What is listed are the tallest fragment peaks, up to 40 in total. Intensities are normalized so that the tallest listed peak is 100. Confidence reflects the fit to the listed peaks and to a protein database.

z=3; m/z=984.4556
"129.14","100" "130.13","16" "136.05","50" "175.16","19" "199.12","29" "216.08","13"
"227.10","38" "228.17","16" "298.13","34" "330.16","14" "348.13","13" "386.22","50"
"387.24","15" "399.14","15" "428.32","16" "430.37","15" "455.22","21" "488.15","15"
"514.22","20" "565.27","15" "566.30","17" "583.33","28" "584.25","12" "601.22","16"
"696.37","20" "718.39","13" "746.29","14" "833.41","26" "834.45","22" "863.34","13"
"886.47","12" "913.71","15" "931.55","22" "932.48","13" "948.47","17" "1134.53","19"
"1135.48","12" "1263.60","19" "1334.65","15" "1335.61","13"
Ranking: unassigned
Observed mass: 2950.345 Da

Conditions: In terms of species, the sample is from Mus musculus. The instrument used was Orbitrap Fusion Lumos. Low-resolution MS/MS; allow 0.5 m/z on fragment masses.